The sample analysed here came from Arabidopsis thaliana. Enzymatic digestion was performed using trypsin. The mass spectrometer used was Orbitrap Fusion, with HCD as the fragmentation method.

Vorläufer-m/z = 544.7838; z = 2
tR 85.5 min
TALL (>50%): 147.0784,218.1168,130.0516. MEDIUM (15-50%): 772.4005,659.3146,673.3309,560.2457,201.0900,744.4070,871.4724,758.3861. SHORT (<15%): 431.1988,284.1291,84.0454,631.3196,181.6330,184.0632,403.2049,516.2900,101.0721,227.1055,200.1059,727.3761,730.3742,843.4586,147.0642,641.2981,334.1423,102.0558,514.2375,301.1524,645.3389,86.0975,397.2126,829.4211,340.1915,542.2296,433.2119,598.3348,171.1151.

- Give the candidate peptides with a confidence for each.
  LPEGFEVVAQ [99%]

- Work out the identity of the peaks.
  84.05 [immonium E-H2O]; 86.10 [immonium L/I]; 101.07 [immonium Q]; 102.06 [immonium E]; 130.05 [y1-NH3]; 147.08 [y1]; 171.12 [int. VA]; 200.11 [y2-H2O]; 201.09 [y2-NH3]; 218.12 [y2]; 227.11 [int. PE]; 284.13 [int. PEG]; 334.14 [int. EGF]; 340.19 [b3]; 397.21 [b4]; 431.20 [int. PEGF]; 433.21 [int. GFEV]; 560.25 [int. PEGFE]; 659.31 [int. PEGFEV]; 673.33 [b6]; 744.41 [a7]; 772.40 [b7]; 871.47 [b8]

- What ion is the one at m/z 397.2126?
  The m/z 397.2126 peak is b4, meaning the first 4 residues (LPEG), charge 1+.

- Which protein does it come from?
  GMP synthase [glutamine-hydrolyzing] (At1g63660, Q9CAD1), residues 149 to 158; it is shared, with other genes numbering 3.

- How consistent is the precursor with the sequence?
  -1.8 ppm, based on a calculated m/z of 544.7848.